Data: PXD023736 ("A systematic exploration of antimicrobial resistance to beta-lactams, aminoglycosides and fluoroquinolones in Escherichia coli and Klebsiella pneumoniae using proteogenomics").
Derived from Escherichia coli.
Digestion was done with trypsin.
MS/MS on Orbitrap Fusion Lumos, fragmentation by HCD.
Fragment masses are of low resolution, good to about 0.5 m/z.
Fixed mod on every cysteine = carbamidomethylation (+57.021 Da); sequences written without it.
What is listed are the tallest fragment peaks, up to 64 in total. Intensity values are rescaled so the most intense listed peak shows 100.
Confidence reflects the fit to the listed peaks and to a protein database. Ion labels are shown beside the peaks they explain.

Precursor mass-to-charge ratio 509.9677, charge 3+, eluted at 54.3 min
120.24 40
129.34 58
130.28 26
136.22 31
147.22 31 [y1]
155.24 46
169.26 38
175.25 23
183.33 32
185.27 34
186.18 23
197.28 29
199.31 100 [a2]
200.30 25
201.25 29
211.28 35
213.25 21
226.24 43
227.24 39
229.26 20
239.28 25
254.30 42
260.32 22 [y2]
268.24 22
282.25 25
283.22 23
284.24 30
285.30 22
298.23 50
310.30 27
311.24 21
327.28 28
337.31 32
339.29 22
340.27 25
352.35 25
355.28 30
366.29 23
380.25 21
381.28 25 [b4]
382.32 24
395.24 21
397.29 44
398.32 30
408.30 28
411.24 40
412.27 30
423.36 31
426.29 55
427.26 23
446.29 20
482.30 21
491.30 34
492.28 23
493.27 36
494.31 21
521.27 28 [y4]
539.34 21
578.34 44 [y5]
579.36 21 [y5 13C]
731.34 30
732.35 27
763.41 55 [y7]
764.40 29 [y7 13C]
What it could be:
1. ILPGVTAIGQGAW(kyn)LK (confidence 0.30)
Observed mass: 1526.881 Da